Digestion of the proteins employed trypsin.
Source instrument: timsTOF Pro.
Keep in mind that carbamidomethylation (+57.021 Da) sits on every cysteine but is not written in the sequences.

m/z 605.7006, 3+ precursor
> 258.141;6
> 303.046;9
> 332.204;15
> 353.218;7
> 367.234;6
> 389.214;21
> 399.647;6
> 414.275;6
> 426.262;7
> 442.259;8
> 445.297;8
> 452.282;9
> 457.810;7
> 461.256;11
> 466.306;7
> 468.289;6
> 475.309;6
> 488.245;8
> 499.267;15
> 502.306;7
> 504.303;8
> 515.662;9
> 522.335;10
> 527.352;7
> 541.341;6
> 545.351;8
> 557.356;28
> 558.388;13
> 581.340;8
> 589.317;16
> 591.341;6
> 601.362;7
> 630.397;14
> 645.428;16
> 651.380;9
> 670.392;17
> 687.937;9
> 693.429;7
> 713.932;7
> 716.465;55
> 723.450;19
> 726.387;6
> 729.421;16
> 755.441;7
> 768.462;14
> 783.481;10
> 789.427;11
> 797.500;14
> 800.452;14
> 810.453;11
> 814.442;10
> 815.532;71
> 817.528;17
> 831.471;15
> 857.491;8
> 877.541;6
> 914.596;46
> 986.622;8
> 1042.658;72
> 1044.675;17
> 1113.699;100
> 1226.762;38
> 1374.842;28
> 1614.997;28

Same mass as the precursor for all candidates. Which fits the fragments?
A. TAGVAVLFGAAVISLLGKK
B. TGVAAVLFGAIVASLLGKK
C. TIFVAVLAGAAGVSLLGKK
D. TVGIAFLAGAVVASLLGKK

TVGIAFLAGAVVASLLGKK, listed as D.

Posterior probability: 99%
Interpreted peaks: 258.14 b3, 353.22 b4-H2O, 389.21 GIAF internal, 442.26 b5, 457.81 y9^2, 557.36 y12^2, 558.39 y5, 645.43 y6, 713.93 y15-H2O^2, 716.47 y7, 755.44 b8-H2O, 815.53 y8, 914.60 y9, 1042.66 y11, 1113.70 y12, 1226.76 y13, 1615.00 y17